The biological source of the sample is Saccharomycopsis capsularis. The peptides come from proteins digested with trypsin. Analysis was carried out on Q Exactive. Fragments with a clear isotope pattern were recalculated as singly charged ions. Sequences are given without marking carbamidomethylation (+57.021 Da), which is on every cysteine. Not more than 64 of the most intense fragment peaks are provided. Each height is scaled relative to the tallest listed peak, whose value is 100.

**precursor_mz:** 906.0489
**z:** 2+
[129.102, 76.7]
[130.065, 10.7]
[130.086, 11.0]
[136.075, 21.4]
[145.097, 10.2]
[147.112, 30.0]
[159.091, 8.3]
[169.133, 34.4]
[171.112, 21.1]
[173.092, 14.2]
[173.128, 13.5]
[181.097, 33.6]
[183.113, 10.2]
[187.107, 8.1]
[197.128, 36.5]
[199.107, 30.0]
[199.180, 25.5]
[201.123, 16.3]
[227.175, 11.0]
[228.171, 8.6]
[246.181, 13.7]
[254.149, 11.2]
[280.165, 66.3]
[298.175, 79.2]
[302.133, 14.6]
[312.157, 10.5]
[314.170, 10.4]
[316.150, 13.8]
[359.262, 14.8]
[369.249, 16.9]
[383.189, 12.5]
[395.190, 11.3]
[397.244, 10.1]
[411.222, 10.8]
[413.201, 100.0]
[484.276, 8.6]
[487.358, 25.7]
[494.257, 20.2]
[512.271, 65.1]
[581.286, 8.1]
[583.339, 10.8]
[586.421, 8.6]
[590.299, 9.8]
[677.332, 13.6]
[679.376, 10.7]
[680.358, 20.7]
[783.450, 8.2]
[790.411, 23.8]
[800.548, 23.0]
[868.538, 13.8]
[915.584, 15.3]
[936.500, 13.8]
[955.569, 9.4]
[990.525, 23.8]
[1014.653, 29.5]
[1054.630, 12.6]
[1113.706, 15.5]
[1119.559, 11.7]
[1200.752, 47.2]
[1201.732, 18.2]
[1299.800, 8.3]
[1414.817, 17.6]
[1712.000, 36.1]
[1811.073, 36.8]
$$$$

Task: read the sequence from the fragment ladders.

The precursor has m/z 906.0489 and charge 2+, which gives a neutral mass of 1810.083 Da.

Start at 19.018 (water plus a proton) and follow the y series from the C-terminus:
y1 147.112: +128.094 = K
y2 246.181: +99.069 = V
y3 359.262: +113.081 = L/I
y4 487.358: +128.096 = K
y5 586.421: +99.063 = V
y7 800.548: +214.127 = a mass that would fit L/I + T
y8 915.584: +115.036 = D
y9 1014.653: +99.069 = V
y10 1113.706: +99.053 = V
y11 1200.752: +87.046 = S
y12 1299.800: +99.048 = V
y(n) 1712.000: +412.200 = an open gap
Last y -> MH+ (whole peptide): 99.09 = V

b series read N-terminus first; origin at a proton (1.007):
b2 197.128: +196.121 = a mass that would fit P + V
b3 298.175: +101.047 = T
b4 397.244: +99.069 = V
b5 512.271: +115.027 = D

From b 197.128, y 1712.000 and the neutral mass: 97.03 = P

These singly charged ions give only part of the sequence: VPTVDVSVVD<214.127>VKLVK. I and L are not distinguished.

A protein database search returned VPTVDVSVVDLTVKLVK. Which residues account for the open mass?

- LT: calculated 214.132, observed 214.127
Calculated mass 1810.082 Da; observed 1810.083 Da.

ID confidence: confident
Peaks accounted for: 147.112 (y1), 246.181 (y2), 359.262 (y3), 487.358 (y4), 586.421 (y5), 800.548 (y7), 915.584 (y8), 1014.653 (y9), 1113.706 (y10), 1200.752 (y11), 1299.800 (y12), 1712.000 (y16), 197.128 (b2), 298.175 (b3), 397.244 (b4), 512.271 (b5), 783.450 (b15++), 129.102 (y1-H2O), 130.086 (y1-NH3), 228.171 (y2-H2O), 280.165 (b3-H2O), 494.257 (b5-H2O), 680.358 (b7-H2O), 169.133 (a2), 369.249 (a4), 484.276 (a5), 1811.073 (precursor), 171.112 (int(PT-CO)), 173.128 (int(TV-CO)), 181.097 (int(PT-H2O)), 183.113 (int(TV-H2O)), 187.107 (int(VS)), 199.107 (int(PT)), 201.123 (int(TV)), 302.133 (int(DVS)), 314.170 (int(VDV)), 316.150 (int(TVD)), 413.201 (int(PTVD))